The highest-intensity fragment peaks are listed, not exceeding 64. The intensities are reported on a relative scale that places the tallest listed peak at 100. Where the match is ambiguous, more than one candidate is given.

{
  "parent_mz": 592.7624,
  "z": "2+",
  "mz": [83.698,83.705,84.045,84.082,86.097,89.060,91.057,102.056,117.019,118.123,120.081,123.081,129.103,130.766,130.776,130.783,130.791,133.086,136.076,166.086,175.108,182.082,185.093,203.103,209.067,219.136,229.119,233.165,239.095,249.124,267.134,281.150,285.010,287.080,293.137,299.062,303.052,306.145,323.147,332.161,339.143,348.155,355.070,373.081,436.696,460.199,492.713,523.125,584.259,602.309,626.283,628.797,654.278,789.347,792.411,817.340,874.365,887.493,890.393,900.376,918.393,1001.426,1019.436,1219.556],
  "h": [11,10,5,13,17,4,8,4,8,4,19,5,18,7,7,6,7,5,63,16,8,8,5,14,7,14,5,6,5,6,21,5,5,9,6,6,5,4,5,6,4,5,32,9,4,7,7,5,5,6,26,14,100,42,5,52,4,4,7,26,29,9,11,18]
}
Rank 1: GMRDGHYTTF
Probability: 99%
Monoisotopic mass: 1183.5080 Da
Error: +1.9 ppm
Bond coverage: 5 of 9
Protein: Ubiquitin carboxyl-terminal hydrolase 11 (USP11, P51784)
Measured neutral mass: 1183.510 Da
Residues the ladder does not order: G1-D4, G5-H6
What each peak is: 120.081: immonium F; 136.076: immonium Y; 166.086: y(1); 175.108: TT-CO internal; 185.093: TT-H2O internal; 203.103: TT internal; 249.124: y(2)-H2O; 267.134: y(2); 460.199: b(4); 626.283: a(6); 654.278: b(6); 789.347: a(7); 817.340: b(7); 890.393: a(8); 900.376: b(8)-H2O; 918.393: b(8); 1001.426: b(9)-H2O; 1019.436: b(9)

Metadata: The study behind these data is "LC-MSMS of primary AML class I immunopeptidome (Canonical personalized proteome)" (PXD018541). Organism(s): Homo sapiens. There was no protease digestion in this experiment. The data come from Q Exactive HF.